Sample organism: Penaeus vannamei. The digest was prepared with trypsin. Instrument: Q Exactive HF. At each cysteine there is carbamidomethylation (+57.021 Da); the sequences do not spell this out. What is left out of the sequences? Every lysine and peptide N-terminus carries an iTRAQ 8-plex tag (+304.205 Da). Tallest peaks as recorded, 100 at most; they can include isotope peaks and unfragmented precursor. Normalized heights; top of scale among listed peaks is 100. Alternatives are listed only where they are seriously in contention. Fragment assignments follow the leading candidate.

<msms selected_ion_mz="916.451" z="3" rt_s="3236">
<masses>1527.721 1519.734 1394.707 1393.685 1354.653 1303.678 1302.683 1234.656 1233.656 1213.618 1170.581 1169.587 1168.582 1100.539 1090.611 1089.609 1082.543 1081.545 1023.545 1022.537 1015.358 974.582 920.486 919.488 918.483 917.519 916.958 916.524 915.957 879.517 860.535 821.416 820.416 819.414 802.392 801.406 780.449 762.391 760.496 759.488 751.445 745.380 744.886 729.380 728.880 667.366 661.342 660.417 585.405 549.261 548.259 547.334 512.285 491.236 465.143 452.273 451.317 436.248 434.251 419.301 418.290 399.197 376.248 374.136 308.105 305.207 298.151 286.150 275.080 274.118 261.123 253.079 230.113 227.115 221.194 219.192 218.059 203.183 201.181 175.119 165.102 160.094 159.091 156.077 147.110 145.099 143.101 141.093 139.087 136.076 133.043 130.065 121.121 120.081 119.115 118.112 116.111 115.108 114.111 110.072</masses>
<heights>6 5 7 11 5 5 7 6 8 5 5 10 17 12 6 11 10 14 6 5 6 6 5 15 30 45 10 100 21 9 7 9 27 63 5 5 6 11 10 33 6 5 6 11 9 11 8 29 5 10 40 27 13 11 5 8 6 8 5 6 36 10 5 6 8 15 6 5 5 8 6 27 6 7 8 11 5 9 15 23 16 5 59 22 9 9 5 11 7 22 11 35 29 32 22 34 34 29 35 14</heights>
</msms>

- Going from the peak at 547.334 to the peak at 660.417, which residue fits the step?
  Between the peaks lies a gap of 113.083, matching leucine or isoleucine (L/I), for which the residue mass is 113.084.

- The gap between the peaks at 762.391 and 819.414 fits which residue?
  Gap 57.023: glycine (G), residue mass 57.021.

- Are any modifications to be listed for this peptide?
  No, none to report.

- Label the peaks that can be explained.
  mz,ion
175.119,y1 +R
491.236,y4 +GMQ
548.259,y5 +G
661.342,y6 +I
762.391,y7 +T
819.414,y8 +G
918.483,y9 +V
1081.545,y10 +Y
1168.582,y11 +S
1354.653,y12 +W
418.290,b1 +L
547.334,b2 +E
660.417,b3 +I
759.488,b4 +V
860.535,b5 +T
974.582,b6 +N
1089.609,b7 +D
1233.656,b9 +SG
1393.685,b10 +C
286.150,y2-NH3
801.406,y8-H2O
802.392,y8-NH3
218.059,GC internal
274.118,WS internal
133.043,Imm-C(cam)
136.076,Imm-Y
159.091,Imm-W
114.111,reporter ion
115.108,reporter ion
116.111,reporter ion
118.112,reporter ion
119.115,reporter ion
121.121,reporter ion
160.094,Imm-W isotope
549.261,y5 isotope
760.496,b4 isotope
820.416,y8 isotope
821.416,y8 2nd isotope
919.488,y9 isotope
920.486,y9 2nd isotope
1082.543,y10 isotope
1090.611,b7 isotope
1169.587,y11 isotope
1170.581,y11 2nd isotope
1234.656,b9 isotope

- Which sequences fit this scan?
  LEIVTNDSGCWSYVGTIGGMQR (confidence 99%)

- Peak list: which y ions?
  y1, y4, y5, y6, y7, y8, y9, y10, y11 and y12.